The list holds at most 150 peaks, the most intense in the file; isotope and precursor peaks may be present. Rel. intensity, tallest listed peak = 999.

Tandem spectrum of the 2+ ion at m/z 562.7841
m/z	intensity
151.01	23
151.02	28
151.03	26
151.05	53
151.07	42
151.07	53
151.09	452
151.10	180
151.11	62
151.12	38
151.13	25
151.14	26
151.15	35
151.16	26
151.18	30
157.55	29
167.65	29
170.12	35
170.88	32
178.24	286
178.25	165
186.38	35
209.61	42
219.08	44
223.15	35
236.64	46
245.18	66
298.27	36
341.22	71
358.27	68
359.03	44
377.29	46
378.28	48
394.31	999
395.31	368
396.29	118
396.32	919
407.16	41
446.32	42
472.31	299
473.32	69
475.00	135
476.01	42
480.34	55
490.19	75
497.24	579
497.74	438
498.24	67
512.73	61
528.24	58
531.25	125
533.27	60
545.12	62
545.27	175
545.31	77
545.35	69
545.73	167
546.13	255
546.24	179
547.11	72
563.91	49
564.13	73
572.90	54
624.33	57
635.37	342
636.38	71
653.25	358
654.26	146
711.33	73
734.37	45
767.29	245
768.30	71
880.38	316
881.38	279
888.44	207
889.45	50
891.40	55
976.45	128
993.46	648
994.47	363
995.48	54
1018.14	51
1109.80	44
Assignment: SESWYNLLL
Match probability: 99%
Chemical formula: C53H77N11O16
Calculated monoisotopic mass: 1123.5550 Da
Precursor error: -1.2 ppm
Bonds covered: 5 of 8
Protein: DNA damage-binding protein 1 (DDB1, Q16531)
Location: 1044-1052
Organism: Homo sapiens
Precursor neutral mass: 1123.554 Da
Residues whose order the peaks leave open: S1-W4
Explained peaks:
y2	245.18
internal NLL	341.22
y3	358.27
y4	472.31
y4 iso1	473.32
b4	490.19
y5	635.37
y5 iso1	636.38
b5	653.25
b5 iso1	654.26
b6	767.29
b6 iso1	768.30
b7	880.38
b7 iso1	881.38
b8	993.46
b8 iso1	994.47

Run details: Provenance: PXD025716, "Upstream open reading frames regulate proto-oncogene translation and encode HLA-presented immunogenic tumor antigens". The sample material stems from Homo sapiens. Experimental condition: material: CD34-enriched hematopoietic progenitor cells from mobilized blood; clinical group: benign (no hematological malignancy); extract: HLA class I peptides (W6/32 immunoaffinity); method: nano-LC-MS/MS, Orbitrap Fusion Lumos, CID, positive. Was there a digestion step? No, the peptides were measured without protease treatment. Fragmentation mode: CID.